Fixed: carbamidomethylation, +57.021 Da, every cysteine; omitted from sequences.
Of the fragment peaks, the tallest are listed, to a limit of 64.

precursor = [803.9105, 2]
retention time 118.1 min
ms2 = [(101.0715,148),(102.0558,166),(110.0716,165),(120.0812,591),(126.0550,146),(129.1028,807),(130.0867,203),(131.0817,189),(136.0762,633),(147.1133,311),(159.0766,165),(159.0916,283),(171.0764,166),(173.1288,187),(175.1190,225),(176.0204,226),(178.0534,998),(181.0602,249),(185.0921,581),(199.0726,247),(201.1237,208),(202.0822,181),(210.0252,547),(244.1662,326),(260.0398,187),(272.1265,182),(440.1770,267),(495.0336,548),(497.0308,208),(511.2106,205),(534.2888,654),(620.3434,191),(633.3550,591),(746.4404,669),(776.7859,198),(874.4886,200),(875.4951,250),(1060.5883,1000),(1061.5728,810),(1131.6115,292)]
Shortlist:
  ESGTTAWQLVNSSVK (prob. 99%)
Mods: none; Calculated monoisotopic mass: 1605.7999 Da; Error: +4.1 ppm; Cleavages seen: 7 of 14; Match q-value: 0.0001; From protein: Titin (TTN, Q8WZ42); Species: Homo sapiens; Neutral mass: 1605.806 Da; Stretches of unproven order: E1-T5, N11-V14
Peak labels: 1060.5883 y9, 129.1028 y1-H2O, 746.4404 y7, 534.2888 y5, 633.3550 y6, 147.1133 y1, 1131.6115 y10, 159.0916 W immonium, 199.0726 b2-H2O, 130.0867 y1-NH3, 874.4886 y8, 102.0558 a1, 101.0715 Q immonium

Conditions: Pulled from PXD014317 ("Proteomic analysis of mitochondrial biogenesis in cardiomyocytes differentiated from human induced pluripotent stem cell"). Species listed for the study: Homo sapiens and Mus musculus. Digestion of the proteins employed trypsin. The spectra were recorded on Q Exactive.